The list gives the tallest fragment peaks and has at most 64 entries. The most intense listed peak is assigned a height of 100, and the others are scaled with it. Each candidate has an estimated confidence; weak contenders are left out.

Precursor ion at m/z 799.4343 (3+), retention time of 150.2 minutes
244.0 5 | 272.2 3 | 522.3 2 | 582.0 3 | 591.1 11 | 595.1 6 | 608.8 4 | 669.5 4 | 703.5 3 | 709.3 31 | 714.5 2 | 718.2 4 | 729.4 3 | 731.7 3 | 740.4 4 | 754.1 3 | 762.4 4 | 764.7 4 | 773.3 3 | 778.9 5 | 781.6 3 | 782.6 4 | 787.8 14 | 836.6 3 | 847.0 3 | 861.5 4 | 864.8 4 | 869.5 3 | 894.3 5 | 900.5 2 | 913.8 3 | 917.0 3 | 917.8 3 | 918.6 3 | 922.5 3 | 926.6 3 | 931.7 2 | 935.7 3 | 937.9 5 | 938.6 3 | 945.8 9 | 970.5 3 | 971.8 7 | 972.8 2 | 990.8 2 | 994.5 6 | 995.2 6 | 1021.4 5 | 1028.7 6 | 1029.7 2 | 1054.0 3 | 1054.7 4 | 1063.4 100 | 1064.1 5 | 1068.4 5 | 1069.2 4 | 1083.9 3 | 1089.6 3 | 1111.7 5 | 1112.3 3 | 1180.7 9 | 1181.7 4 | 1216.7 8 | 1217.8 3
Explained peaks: 522.3 is y4, 669.5 is y5, 740.4 is y6, 869.5 is y7, 970.5 is y8, 1180.7 is y10, 591.1 is y10++, 894.3 is y15++, 1063.4 is y18++, 709.3 is y18+++, 272.2 is b2, 1216.7 is b10, 764.7 is b13++, 1111.7 is b19++, 1181.7 is y10 M+1, 1217.8 is b10 M+1
Matches:
#1 (+57.02)-DVPQIIWHGLPLTEAFLFSR [likely]
#2 D(+57.02)VPQIIWHGLPLTEAFLFSR [unlikely]
Protein: Pyruvate dehydrogenase E1 component subunit alpha (pdhA, P60089) | Protein positions: 106-125 | Species: Staphylococcus aureus

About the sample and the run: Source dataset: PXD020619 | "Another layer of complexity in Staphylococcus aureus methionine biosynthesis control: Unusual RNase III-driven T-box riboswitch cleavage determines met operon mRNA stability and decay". Sampled organism(s): Staphylococcus aureus subsp. aureus str. Newman. For digestion, trypsin was used. Peptides were fragmented with CID. Low-resolution MS/MS; allow 0.5 m/z on fragment masses.